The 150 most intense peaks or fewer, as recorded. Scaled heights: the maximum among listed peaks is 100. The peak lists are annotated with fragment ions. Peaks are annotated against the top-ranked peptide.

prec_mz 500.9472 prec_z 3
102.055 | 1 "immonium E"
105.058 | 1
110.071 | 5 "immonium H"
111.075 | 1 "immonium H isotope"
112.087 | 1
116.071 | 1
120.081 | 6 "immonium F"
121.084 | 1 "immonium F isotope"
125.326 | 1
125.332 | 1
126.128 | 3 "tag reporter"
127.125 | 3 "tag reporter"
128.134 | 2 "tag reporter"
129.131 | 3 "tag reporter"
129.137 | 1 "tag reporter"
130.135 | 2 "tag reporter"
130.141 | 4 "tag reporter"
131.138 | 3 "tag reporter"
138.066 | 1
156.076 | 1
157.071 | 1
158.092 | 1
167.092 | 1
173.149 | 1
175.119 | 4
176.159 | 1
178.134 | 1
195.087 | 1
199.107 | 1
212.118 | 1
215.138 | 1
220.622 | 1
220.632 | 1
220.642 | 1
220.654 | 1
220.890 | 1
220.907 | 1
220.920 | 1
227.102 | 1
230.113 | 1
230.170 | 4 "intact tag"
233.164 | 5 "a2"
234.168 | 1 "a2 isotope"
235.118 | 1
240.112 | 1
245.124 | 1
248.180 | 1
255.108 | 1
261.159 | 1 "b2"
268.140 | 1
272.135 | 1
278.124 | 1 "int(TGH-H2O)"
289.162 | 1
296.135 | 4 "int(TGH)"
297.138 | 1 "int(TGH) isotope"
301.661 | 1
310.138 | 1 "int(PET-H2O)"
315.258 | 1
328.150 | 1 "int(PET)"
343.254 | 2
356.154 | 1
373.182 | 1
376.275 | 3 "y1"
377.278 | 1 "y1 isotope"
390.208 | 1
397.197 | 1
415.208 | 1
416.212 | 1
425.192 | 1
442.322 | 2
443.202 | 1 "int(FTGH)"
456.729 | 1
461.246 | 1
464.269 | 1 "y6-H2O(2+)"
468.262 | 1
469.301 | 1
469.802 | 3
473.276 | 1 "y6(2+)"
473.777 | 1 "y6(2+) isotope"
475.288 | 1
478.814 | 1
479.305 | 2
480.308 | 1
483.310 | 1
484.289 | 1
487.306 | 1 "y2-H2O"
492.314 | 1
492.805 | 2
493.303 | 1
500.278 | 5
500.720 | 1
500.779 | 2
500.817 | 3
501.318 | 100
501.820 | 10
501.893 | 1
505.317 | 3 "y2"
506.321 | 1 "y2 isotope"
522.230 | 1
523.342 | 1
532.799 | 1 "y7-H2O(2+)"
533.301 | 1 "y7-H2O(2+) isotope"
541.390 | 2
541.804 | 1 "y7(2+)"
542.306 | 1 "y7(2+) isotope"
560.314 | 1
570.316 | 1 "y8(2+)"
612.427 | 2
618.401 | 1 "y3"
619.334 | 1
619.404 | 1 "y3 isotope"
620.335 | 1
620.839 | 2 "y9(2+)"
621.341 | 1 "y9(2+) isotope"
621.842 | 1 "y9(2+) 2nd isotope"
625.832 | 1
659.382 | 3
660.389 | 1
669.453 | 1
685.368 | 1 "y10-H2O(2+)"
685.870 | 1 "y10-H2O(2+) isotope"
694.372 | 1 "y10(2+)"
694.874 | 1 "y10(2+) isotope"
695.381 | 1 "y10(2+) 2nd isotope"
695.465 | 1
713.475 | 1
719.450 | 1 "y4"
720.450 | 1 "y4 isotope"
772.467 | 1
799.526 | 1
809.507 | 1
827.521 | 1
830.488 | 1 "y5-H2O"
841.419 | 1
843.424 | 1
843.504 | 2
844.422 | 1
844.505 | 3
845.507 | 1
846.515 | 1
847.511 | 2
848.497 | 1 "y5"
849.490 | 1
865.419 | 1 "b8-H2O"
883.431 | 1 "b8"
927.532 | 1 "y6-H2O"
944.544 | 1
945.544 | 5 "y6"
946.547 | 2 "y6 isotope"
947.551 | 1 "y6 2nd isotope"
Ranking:
#1 LFTGHPETLEK[TMT6plex], probability 99%
PTMs: a TMT 6/10/11-plex tag on K11; Elemental formula: C66[13C]4H110N15[15N]O20; Mass error: +0.7 ppm; Source protein: Myoglobin (MB, P68082); Protein positions: 33-43; Taxon: Equus caballus

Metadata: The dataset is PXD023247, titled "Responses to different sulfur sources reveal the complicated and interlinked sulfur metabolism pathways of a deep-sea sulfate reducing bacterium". Species sampled: Oceanidesulfovibrio marinus. Recorded for this sample: run type: fraction series; strain: CS1; material: cells. Proteins were subjected to digestion with trypsin. The mass spectrometer used was Q Exactive Plus, with HCD as the fragmentation method.